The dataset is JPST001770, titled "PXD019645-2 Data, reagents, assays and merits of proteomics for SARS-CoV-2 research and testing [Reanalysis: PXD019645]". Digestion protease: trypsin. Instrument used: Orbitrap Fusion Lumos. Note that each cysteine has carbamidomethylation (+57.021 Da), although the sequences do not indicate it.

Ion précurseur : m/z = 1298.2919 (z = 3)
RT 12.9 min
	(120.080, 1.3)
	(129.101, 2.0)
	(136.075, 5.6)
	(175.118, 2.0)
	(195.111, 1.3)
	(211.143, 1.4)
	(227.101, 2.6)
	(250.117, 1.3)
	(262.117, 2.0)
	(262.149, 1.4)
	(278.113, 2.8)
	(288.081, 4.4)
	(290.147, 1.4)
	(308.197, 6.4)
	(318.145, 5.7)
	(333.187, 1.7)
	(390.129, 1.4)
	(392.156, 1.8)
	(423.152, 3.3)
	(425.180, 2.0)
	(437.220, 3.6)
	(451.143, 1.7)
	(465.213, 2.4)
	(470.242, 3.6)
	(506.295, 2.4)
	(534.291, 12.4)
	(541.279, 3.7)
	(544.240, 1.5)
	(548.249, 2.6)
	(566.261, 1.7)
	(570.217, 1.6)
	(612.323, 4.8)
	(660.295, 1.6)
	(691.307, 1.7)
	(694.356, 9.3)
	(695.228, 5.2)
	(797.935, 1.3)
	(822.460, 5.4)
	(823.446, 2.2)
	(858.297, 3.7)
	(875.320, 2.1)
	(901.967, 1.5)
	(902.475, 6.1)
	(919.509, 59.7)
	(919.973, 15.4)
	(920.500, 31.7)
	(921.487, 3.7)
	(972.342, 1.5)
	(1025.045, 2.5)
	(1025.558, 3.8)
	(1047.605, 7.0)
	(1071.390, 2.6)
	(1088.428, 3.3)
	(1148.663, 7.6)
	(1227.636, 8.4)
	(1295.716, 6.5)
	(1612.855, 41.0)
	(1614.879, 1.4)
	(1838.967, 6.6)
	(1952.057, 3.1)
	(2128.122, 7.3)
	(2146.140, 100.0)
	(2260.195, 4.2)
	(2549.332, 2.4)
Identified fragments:
mz,ion
175.118,y1
262.149,y2
333.187,y3
470.242,y4
541.279,y5
612.323,y6
822.460,y8
919.509,y9
1047.605,y10
1148.663,y11
1295.716,y12
1612.855,y15
1838.967,y17
919.973,y17++
1952.057,y18
1025.045,y19++
2146.140,y20
2260.195,y21
2549.332,y24
288.081,b3
451.143,b4
875.320,b7
1088.428,b9
902.475,y9-NH3
797.935,y15-H2O++
2128.122,y20-H2O
695.228,b6-NH3
858.297,b7-NH3
972.342,b8-NH3
1071.390,b9-NH3
423.152,a4
195.111,internal-PP
211.143,internal-PL
227.101,internal-PE
250.117,internal-NY-CO
262.117,internal-FN
278.113,internal-NY
308.197,internal-PPL
318.145,internal-PGY
392.156,internal-NYN
425.180,internal-YFN
465.213,internal-PGYF
534.291,internal-PPLPE
544.240,internal-PEPGY
566.261,internal-PGYFT
691.307,internal-PEPGYF
694.356,internal-PGYFTK
120.080,Imm-F
136.075,Imm-Y
Ranking:
1. GDDYFNYNVQQTSTNPPLPEPGYFTKPPIAAHASR [fair]
2. GDDYFNYNVQQTSTNPPLPEPGYFTKPPLAAHASR [speculative]
These differ only by I and L, which have the same mass.
Measured neutral mass: 3891.854 Da